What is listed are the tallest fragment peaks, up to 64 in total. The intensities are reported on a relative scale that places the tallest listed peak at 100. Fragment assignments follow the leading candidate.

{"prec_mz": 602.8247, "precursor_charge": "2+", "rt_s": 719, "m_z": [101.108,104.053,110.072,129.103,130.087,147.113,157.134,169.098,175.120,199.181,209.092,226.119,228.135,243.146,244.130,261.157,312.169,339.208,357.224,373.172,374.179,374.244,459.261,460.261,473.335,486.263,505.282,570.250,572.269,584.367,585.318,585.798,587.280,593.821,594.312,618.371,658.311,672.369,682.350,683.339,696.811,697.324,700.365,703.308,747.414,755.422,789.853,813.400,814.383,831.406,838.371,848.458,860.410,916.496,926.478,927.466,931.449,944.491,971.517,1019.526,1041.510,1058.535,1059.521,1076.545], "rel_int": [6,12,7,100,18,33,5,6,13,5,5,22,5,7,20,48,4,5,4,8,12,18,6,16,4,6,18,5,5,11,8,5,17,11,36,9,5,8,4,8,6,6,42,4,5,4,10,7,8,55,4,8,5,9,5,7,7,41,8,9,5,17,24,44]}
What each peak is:
129.10 y1-H2O
831.41 b8
261.16 y2
1076.55 y10
700.37 b7
944.49 b9
594.31 p-NH3^2
147.11 y1
1059.52 y10-NH3
226.12 b3-NH3
244.13 y2-NH3
374.24 y3
130.09 y1-NH3
505.28 y4
1058.54 b10
587.28 b6
104.05 Imm-M
374.18 internal-EIM
593.82 p-H2O^2
1019.53 y9
916.50 a9
618.37 y5
672.37 a7
814.38 b8-NH3
683.34 b7-NH3
848.46 y7
243.15 b3
813.40 b8-H2O
927.47 b9-NH3
101.11 a1
169.10 b2-NH3
1041.51 b10-NH3
570.25 b6-NH3
747.41 y6
926.48 b9-H2O
228.14 internal-LN
682.35 b7-H2O
Likeliest peptide: KGGNTEIMLNK
Reliability: very strong, 99%
Other contenders: none
Calculated monoisotopic mass: 1203.6282 Da | Mass error: +5.5 ppm | Intensity explained: 80% | Bonds covered: 10 of 10 | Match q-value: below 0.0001 | From protein: FMN reductase, NADPH-dependent (DVU_0819, Q72DW0) | Order not shown by the fragments: none

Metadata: Organisms in this study: Nitratidesulfovibrio vulgaris str. Hildenborough and Methanococcus maripaludis S2. The sample: material: whole cells; medium: CCMA medium, anaerobic, 37 °C; time: stationary phase. Enzymatic digestion was performed using trypsin. Instrument = Orbitrap Exploris 480; fragmentation = HCD.